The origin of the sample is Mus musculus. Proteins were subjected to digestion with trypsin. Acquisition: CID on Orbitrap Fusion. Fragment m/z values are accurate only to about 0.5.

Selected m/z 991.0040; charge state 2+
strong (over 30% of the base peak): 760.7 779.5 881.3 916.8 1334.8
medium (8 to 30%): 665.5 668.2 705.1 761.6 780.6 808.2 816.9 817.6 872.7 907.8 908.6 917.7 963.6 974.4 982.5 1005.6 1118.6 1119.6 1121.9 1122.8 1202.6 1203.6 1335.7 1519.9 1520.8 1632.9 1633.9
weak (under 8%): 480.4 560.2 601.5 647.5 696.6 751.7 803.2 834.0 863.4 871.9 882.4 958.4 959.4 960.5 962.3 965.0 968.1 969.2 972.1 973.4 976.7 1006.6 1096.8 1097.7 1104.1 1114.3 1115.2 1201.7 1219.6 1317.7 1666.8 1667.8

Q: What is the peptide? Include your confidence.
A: (tmt)-IHNANPELTDGQIQAM
Estimated confidence: 99%

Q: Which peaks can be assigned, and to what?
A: 480.4 is b(2), 665.5 is b(4), 668.2 is b(10)^2+, 760.7 is b(12)^2+, 779.5 is b(5), 780.6 is b(5) isotope, 816.9 is b(13)^2+, 863.4 is y(8), 881.3 is b(14)^2+, 916.8 is b(15)^2+, 976.7 is y(9), 1005.6 is b(7), 1006.6 is b(7) isotope, 1118.6 is b(8), 1119.6 is b(8) isotope, 1201.7 is b(9)-H2O, 1202.6 is y(11), 1203.6 is y(11) isotope, 1219.6 is b(9), 1317.7 is b(10)-NH3, 1334.8 is b(10), 1335.7 is b(10) isotope, 1519.9 is b(12), 1520.8 is b(12) isotope, 1632.9 is b(13), 1633.9 is b(13) isotope

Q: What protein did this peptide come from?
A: Acetyl-CoA carboxylase 1 (Acaca, Q5SWU9), residues 2231 to 2246.

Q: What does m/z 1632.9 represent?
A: The identity of the m/z 1632.9 peak is b(13): the first 13 residues (IHNANPELTDGQI), charge 1+.

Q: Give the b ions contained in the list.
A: b2, b4, b5, b7, b8, b9, b10, b12, b13, b14 and b15.